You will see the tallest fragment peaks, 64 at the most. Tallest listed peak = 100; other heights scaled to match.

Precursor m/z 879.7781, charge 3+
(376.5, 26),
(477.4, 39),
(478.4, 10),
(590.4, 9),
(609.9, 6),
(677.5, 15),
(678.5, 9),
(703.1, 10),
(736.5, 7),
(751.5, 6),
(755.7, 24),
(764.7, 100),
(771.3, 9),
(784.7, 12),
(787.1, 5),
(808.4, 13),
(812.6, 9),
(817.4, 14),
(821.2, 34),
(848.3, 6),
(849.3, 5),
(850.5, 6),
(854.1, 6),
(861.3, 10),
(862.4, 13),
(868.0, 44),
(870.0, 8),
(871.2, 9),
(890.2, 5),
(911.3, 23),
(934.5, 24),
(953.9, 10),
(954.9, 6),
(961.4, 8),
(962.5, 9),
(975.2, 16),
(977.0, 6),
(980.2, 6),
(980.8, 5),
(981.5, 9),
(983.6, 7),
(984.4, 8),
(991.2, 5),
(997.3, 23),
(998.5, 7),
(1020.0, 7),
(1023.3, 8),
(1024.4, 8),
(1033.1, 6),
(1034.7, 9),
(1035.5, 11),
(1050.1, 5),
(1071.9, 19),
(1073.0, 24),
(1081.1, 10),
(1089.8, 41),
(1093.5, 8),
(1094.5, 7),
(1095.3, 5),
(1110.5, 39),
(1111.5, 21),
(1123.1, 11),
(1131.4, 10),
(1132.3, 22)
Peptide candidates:
#1 WQNENVILLGDFNADC[Carbamidomethyl]ASLTK[TMT6plex] - secure, 99%
Mods: carbamidomethylation on C16 and a TMT 6/10/11-plex tag on K21 | Chemical formula: C113[13C]4H182N29[15N]O37S | Monoisotopic mass: 2636.3107 Da | Mass error: +0.7 ppm | Bonds covered: 9 of 20 | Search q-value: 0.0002 | Protein: Deoxyribonuclease-1-like 1 (Dnase1l1, Q9D7J6) | Taxon: Mus musculus
Fragment assignments:
mz,ion
376.5,y1
477.4,y2
478.4,y2 isotope
590.4,y3
677.5,y4
764.7,y12++
771.3,b6
808.4,b14++
821.2,y13++
934.5,y15++
983.6,y16++
1023.3,y7
1081.1,b19++
1093.5,b9-NH3
1110.5,b9
1111.5,b9 isotope

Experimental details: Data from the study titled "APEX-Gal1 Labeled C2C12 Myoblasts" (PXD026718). Source species: Mus musculus. Experimental condition: strain: C2C12; material: myoblast cells; treatment: APEX-galectin-1 proximity labeling; extract: streptavidin enrichment of biotinylated proteins. Proteolysis was carried out with trypsin. Instrument: Orbitrap Fusion, CID. Fragments were measured at unit resolution, so match them within 0.5 m/z.